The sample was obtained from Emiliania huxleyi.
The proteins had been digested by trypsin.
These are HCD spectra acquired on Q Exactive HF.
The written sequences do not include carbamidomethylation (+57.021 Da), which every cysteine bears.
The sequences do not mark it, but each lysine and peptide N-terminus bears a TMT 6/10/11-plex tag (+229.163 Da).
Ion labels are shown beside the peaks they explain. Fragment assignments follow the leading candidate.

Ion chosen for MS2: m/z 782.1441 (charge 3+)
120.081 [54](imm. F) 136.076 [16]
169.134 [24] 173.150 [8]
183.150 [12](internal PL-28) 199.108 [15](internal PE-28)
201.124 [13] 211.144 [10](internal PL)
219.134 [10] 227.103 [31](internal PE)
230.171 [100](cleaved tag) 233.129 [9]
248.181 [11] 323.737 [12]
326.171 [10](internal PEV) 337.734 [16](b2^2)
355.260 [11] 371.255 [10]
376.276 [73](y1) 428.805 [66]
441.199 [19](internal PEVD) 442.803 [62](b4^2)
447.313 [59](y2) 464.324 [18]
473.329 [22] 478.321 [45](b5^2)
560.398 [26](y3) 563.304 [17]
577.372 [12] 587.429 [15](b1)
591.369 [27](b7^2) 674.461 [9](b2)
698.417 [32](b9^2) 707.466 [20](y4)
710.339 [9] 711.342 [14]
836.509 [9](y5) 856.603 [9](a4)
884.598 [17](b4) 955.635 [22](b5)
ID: KSPLAPEVDLEFLAK, 99%
PTMs: only the fixed ones
Intensity explained: 71%
Cleavages seen: 11 of 14
Source protein: Cell division cycle protein 48 (EMIHUDRAFT_439359, R1B302)
Location: 656-670
Protein's organism: Emiliania huxleyi
Neutral mass: 2343.410 Da
Stretches of unproven order: P3-L4, P6-E7, V8-D9